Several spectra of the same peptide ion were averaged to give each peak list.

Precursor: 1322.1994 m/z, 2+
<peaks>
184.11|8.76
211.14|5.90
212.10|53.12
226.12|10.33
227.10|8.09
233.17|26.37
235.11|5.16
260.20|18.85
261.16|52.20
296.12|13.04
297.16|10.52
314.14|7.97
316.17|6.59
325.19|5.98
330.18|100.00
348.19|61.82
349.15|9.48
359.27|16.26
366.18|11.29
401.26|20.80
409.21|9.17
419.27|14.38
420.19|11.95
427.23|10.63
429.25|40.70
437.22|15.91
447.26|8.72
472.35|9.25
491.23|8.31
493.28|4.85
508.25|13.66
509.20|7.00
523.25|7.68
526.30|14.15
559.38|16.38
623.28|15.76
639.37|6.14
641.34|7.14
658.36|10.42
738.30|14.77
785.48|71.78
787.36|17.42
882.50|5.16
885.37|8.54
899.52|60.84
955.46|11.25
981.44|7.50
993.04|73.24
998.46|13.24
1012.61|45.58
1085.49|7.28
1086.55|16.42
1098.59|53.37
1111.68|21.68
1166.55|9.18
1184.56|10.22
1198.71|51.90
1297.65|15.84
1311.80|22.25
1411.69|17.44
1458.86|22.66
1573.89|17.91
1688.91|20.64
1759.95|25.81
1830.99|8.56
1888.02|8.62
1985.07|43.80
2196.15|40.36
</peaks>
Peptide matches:
* LFSVPN[+0.9840]PGAADDFLSVINPESLVIK (99%)
Chemical formula: C122H191N27O38 | Monoisotopic mass: 2642.3843 Da | Intensity explained: 72% | Bond coverage: 20 of 24 | Protein: Glutamine--tRNA ligase (glnS, P00962) | Residues: 476-500 | Organism: Escherichia coli
Matched peaks: 330.18 -> b3-H2O, 993.04 -> y19 2+, 785.48 -> y7, 348.19 -> b3, 899.52 -> y8, 212.10 -> int(NP), 261.16 -> b2, 1198.71 -> y11, 1012.61 -> y9, 1985.07 -> y19, 429.25 -> b4-H2O, 233.17 -> a2, 1759.95 -> y16, 1458.86 -> y13, 1311.80 -> y12, 1111.68 -> y10, 1688.91 -> y15, 260.20 -> y2, 1573.89 -> y14, 559.38 -> y5, 359.27 -> y3, 419.27 -> a4, 526.30 -> int(PESLV), 296.12 -> int(PES-H2O), 297.16 -> int(PGAA), 226.12 -> int(PGA), 472.35 -> y4, 409.21 -> int(VPN[+0.9840]P), 184.11 -> int(NP-CO), 447.26 -> b4, 1888.02 -> y18, 1830.99 -> y17, 227.10 -> int(PE), 314.14 -> int(PES), 641.34 -> b6-H2O, 639.37 -> int(PESLVI), 325.19 -> int(INP), 235.11 -> int(FS), 882.50 -> y8-NH3

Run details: In terms of species, the sample is from Escherichia coli. Fragmentation technique: HCD.